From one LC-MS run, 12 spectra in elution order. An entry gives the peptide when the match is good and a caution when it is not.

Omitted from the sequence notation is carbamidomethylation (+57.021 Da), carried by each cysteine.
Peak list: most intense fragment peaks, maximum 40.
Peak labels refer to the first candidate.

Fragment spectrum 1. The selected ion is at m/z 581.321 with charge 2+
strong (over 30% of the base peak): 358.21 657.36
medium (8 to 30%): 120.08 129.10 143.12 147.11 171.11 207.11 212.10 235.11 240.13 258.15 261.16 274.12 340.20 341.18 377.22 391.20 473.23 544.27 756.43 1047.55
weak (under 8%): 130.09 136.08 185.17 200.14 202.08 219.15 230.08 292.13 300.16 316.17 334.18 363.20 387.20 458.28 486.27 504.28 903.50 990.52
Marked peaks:
  147.11 y(1) +K
  261.16 y(2) +N
  358.21 y(3) +P
  473.23 y(4) +D
  544.27 y(5) +A
  657.36 y(6) +I
  756.43 y(7) +V
  903.50 y(8) +F
  990.52 y(9) +S
  1047.55 y(10) +G
  171.11 b(2) +IG
  258.15 b(3) +S
  504.28 b(5) +FV
  129.10 y(1)-H2O
  130.09 y(1)-NH3
  340.20 y(3)-H2O
  341.18 y(3)-NH3
  240.13 b(3)-H2O
  387.20 b(4)-H2O
  486.27 b(5)-H2O
  143.12 a(2)
  207.11 int(SF-CO)
  212.10 int(PN)
  235.11 int(SF)
  274.12 int(GSF-H2O)
  292.13 int(GSF)
  300.16 int(IAD)
  316.17 int(SFV-H2O)
  334.18 int(SFV)
  391.20 int(GSFV)
  120.08 imm. F
Top candidate: IGSFVIADPNK selected as M+1, high

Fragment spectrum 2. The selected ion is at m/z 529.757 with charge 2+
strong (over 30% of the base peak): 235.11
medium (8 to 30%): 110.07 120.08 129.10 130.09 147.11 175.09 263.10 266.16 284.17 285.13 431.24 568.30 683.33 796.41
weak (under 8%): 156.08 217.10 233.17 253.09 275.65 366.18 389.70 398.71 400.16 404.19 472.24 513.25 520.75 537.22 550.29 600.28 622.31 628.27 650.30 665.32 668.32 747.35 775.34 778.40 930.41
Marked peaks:
  147.11 y(1) +K
  284.17 y(2) +H
  431.24 y(3) +F
  568.30 y(4) +H
  683.33 y(5) +D
  796.41 y(6) +L
  398.71 y(6)²⁺
  472.24 y(7)²⁺ +F
  263.10 b(2) +DF
  628.27 b(5) +LDH
  775.34 b(6) +F
  129.10 y(1)-H2O
  130.09 y(1)-NH3
  266.16 y(2)-H2O
  550.29 y(4)-H2O
  665.32 y(5)-H2O
  778.40 y(6)-H2O
  389.70 y(6)-H2O²⁺
  235.11 a(2)
  600.28 a(5)
  747.35 a(6)
  520.75 p-H2O²⁺
  253.09 int(DH)
  285.13 int(HF)
  366.18 int(LDH)
  400.16 int(DHF)
  513.25 int(FLDH)
  537.22 int(DHFH)
  110.07 imm. H
  120.08 imm. F
Top candidate: DFLDHFHK, high

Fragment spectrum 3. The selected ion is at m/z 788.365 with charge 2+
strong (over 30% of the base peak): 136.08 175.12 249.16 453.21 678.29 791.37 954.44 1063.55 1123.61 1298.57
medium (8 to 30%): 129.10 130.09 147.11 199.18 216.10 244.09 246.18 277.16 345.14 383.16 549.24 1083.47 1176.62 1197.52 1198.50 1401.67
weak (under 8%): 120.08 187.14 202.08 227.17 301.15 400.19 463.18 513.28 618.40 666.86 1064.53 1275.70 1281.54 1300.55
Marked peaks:
  175.12 y(1) +R
  549.24 y(4) +NME
  678.29 y(5) +E
  791.37 y(6) +I
  954.44 y(7) +Y
  1083.47 y(8) +E
  1197.52 y(9) +N
  1298.57 y(10) +T
  277.16 b(2) +YI
  1281.54 y(10)-NH3
  249.16 a(2)
  216.10 int(TN)
  244.09 int(NE)
  136.08 imm. Y
Top candidate: YITNEYIENMER selected as M+1, high

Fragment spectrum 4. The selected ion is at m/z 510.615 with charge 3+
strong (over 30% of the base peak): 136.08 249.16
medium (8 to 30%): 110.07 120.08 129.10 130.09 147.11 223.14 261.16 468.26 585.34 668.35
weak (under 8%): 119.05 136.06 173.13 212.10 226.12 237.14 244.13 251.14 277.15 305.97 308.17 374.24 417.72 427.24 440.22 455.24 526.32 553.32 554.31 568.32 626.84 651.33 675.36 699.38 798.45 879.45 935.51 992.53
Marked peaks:
  147.11 y(1) +K
  261.16 y(2) +N
  374.24 y(3) +I
  585.34 y(5) +PN
  699.38 y(6) +N
  798.45 y(7) +V
  935.51 y(8) +H
  468.26 y(8)²⁺
  553.32 y(10)²⁺ +GL
  626.84 y(11)²⁺ +F
  277.15 b(2) +YI
  129.10 y(1)-H2O
  130.09 y(1)-NH3
  244.13 y(2)-NH3
  249.16 a(2)
  212.10 int(NP)
  237.14 int(HV)
  308.17 int(GLH)
  455.24 int(FGLH)
  110.07 imm. H
  120.08 imm. F
  136.08 imm. Y
Top candidate: YIFGLHVNPNINK selected as M+1, high

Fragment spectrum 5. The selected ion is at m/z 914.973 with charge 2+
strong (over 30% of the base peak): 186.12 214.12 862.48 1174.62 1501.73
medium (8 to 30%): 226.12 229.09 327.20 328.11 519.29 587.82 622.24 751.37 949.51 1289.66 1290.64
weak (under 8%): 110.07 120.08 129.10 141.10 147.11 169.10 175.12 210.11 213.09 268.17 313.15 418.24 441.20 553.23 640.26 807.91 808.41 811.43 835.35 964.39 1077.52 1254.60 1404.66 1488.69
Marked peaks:
  175.12 y(1) +R
  418.24 y(4) +SGV
  519.29 y(5) +T
  862.48 y(8) +PFV
  949.51 y(9) +S
  1174.62 y(11) +PQ
  587.82 y(11)²⁺
  1289.66 y(12) +D
  1501.73 y(14) +PD
  807.91 y(15)²⁺ +I
  214.12 b(2) +NV
  327.20 b(3) +I
  751.37 b(7)
  186.12 a(2)
  213.09 int(PD)
  226.12 int(PQ)
  313.15 int(PQS)
  328.11 int(PDD)
  441.20 int(IPDD)
  640.26 int(PDDPQS)
  120.08 imm. F
  808.41 y(15)²⁺ 13C
Top candidate: NVIPDDPQSPFVTSGVR selected as M+1, fairly high

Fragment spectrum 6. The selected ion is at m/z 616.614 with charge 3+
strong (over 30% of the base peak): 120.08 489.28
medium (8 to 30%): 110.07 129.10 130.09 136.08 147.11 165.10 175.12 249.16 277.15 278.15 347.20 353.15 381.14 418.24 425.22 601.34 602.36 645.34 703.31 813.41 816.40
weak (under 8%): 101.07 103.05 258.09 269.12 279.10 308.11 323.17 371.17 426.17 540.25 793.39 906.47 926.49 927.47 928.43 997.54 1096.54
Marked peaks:
  147.11 y(1) +K
  278.15 y(2) +M
  425.22 y(3) +F
  540.25 y(4) +D
  703.31 y(5) +Y
  816.40 y(6) +I
  308.11 b(2) +FC
  129.10 y(1)-H2O
  130.09 y(1)-NH3
  249.16 int(IY-CO)
  277.15 int(IY)
  279.10 int(YD)
  426.17 int(YDF)
  101.07 imm. Q
  110.07 imm. H
  120.08 imm. F
  136.08 imm. Y
Top candidate: FCEQHSIQIYDFMK selected as M+2, fairly high

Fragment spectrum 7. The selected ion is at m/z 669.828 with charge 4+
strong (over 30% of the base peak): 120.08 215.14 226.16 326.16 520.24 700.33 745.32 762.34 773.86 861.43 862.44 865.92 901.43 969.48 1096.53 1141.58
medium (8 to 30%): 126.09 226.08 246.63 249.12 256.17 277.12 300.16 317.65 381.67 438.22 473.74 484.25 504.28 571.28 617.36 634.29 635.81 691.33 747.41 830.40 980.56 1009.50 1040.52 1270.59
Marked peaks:
  484.25 y(4)
  969.48 y(8)
  1040.52 y(9) +A
  571.28 y(10)²⁺ +T
  1270.59 y(11) +E
  635.81 y(11)²⁺
  700.33 y(12)²⁺ +E
  773.86 y(13)²⁺ +F
  830.40 y(14)²⁺ +I
  865.92 y(15)²⁺ +A
  901.43 y(16)²⁺ +A
  300.16 b(2) +[+42.0106]-KE
  520.24 b(4) +GY
  634.29 b(5) +N
  317.65 b(5)²⁺
  762.34 b(6) +Q
  381.67 b(6)²⁺
  438.22 b(7)²⁺ +I
  473.74 b(8)²⁺ +A
  691.33 y(12)-H2O²⁺
  745.32 b(6)-NH3
  249.12 int(FE-CO)
  256.17 int(IAA)
  277.12 int(FE)
  120.08 imm. F
Top candidate: [+42.0106]-KEGYNQIAAIFEETANNEKEHAK, fairly high

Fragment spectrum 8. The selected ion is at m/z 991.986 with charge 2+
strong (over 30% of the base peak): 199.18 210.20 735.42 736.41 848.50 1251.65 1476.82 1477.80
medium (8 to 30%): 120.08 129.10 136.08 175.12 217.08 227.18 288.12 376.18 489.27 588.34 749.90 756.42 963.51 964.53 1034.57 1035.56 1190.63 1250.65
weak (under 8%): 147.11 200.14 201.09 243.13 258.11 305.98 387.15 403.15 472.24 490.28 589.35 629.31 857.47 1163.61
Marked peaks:
  147.11 y(1) +K
  376.18 y(3) +ND
  489.27 y(4) +I
  588.34 y(5) +V
  756.42 y(7) +PA
  857.47 y(8) +T
  1190.63 y(11) +GYL
  258.11 b(3) +ADA
  387.15 b(4) +E
  129.10 y(1)-H2O
  472.24 y(4)-NH3
  136.08 imm. Y
Top candidate: ADAELEYGYLTPAVINDK selected as M+1, fairly high

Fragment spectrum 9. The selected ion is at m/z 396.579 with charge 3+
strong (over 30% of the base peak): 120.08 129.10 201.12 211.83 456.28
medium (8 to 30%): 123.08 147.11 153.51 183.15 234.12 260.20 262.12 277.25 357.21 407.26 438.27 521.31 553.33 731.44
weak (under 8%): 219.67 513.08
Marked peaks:
  147.11 y(1) +K
  260.20 y(2) +L
  407.26 y(3) +F
  521.31 y(4) +N
  731.44 y(6) +PL
  357.21 b(3) +DIK
  456.28 b(4) +V
  553.33 b(5) +P
  129.10 y(1)-H2O
  438.27 b(4)-H2O
  201.12 a(2)
  234.12 int(NF-CO)
  262.12 int(NF)
  120.08 imm. F
Top candidate: DIKVPLNFLK selected as M+1, high

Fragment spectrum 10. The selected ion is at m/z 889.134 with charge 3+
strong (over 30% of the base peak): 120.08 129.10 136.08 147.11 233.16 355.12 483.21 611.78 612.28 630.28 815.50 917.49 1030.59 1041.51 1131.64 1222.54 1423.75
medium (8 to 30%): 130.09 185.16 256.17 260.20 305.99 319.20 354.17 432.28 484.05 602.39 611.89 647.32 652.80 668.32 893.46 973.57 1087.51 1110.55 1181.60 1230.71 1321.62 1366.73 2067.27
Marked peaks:
  147.11 y(1) +K
  319.20 y(3) +AT
  432.28 y(4) +I
  602.39 y(6) +AV
  815.50 y(9) +GGV
  973.57 y(11) +GT
  1030.59 y(12) +G
  1131.64 y(13) +T
  1230.71 y(14) +V
  1222.54 b(11)
  611.78 b(11)²⁺
  1321.62 b(12) +V
  129.10 y(1)-H2O
  130.09 y(1)-NH3
  652.80 b(12)-NH3²⁺
  233.16 a(2)
  120.08 imm. F
  612.28 b(11)²⁺ 13C
Top candidate: FIDSVDKNMGDVLVTGGTGGVAVIATK selected as M+1, fairly high

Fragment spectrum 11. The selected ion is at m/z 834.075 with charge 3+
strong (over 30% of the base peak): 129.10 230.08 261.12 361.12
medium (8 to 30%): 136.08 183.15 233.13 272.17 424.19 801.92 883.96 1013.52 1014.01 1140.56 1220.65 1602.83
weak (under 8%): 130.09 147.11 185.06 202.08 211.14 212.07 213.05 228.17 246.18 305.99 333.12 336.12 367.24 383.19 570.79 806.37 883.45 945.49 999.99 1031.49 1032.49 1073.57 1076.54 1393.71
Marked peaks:
  147.11 y(1) +K
  246.18 y(2) +V
  945.49 y(8)
  1073.57 y(9) +K
  1220.65 y(10) +F
  1602.83 y(14)
  801.92 y(14)²⁺
  883.45 y(15)²⁺ +Y
  1013.52 y(17)²⁺ +PY
  230.08 b(2) +DN
  361.12 b(3) +M
  129.10 y(1)-H2O
  130.09 y(1)-NH3
  228.17 y(2)-H2O
  212.07 b(2)-H2O
  213.05 b(2)-NH3
  202.08 a(2)
  333.12 a(3)
  183.15 int(IP-CO)
  211.14 int(IP)
  233.13 int(PY-CO)
  261.12 int(PY)
  383.19 int(PLGN[+0.9840])
  424.19 int(PYY)
  136.08 imm. Y
  883.96 y(15)²⁺ 13C
Top candidate: DNMIPYYPLGN[+0.9840]FKNVEVEEVK selected as M+1, fairly high

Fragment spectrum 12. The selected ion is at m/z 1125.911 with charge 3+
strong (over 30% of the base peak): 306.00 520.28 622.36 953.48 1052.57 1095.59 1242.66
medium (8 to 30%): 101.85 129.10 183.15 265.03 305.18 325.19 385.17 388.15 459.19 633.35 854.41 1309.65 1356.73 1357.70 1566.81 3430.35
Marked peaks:
  305.18 y(3) +ASK
  622.36 y(6) +GFL
  1095.59 y(11)
  1242.66 y(12) +F
  1357.70 y(13) +N[+0.9840]
  385.17 b(4)
  854.41 b(9)
  953.48 b(10) +V
  1052.57 b(11) +V
  1309.65 b(14) +GEA
  129.10 y(1)-H2O
  325.19 int(NPL)
Top candidate: TPGEIGADIVVGEAQSLGNPLN[+0.9840]FGGPYVGFLASK, low / TPGEIGADIVVGEAQSLGNPLNFGGPYVGFLASK selected as M+1, very low / TPGEIGADIVVGEAQSLGN[+0.9840]PLNFGGPYVGFLASK, very low / TPGEIGADIVVGEAQ[+0.9840]SLGNPLNFGGPYVGFLASK, very low

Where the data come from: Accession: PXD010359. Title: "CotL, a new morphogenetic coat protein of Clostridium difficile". Sample from Clostridioides difficile 630. Digestion of the proteins employed trypsin. For these measurements the instrument was Q Exactive HF and fragmentation was done by HCD.